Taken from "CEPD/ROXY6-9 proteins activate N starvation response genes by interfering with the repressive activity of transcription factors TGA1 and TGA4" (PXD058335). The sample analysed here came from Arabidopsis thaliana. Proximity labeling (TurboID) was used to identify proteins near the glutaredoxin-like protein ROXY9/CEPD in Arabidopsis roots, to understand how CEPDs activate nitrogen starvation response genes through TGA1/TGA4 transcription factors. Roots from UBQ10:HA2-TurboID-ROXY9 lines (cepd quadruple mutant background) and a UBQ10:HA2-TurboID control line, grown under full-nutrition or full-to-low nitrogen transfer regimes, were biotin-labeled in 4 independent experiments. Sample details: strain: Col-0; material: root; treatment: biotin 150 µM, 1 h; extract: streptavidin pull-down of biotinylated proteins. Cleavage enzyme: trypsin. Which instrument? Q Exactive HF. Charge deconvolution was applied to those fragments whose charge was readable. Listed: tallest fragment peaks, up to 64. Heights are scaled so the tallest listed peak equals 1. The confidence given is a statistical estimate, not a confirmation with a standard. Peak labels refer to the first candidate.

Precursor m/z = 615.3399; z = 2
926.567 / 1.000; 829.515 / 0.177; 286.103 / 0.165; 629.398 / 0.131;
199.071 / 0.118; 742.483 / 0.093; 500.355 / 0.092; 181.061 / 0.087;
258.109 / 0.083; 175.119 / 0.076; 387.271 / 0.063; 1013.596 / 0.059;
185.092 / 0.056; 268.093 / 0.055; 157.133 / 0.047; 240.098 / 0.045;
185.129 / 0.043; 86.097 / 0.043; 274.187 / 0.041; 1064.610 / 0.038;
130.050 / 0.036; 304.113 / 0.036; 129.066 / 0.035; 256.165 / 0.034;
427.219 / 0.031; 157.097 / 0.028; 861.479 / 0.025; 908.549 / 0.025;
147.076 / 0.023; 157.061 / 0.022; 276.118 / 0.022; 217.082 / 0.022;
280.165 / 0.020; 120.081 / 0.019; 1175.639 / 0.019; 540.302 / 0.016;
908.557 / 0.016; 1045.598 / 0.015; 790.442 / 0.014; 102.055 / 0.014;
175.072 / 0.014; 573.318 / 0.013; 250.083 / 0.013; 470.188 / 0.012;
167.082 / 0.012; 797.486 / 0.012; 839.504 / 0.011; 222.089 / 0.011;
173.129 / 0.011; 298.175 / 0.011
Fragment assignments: {"175.119": "y1", "274.187": "y2", "387.271": "y3", "500.355": "y4", "629.398": "y5", "742.483": "y6", "829.515": "y7", "926.567": "y8", "1013.596": "y9", "130.050": "b1", "217.082": "b2", "304.113": "b3", "908.557": "y8-H2O", "199.071": "b2-H2O", "286.103": "b3-H2O", "470.188": "b5-H2O", "102.055": "a1", "276.118": "a3", "147.076": "internal SS-CO", "157.061": "internal SS-H2O", "157.097": "internal SP-CO", "167.082": "internal SP-H2O", "175.072": "internal SS", "185.092": "internal SP", "280.165": "internal PSL-H2O", "298.175": "internal PSL", "427.219": "internal PSLE", "540.302": "internal PSLEI", "86.097": "L/I immonium"}
Candidate: [Acetyl]-SSSPSLEILVR
Certainty: 0.99
Mods: acetylation on the N-terminus
Formula: C53H92N14O19
Calculated mass: 1228.6663 Da
Precursor mass error: -0.9 ppm
Cleavages seen: 10 of 10
Measured neutral mass: 1228.665 Da
Order not fixed by the main ion series: none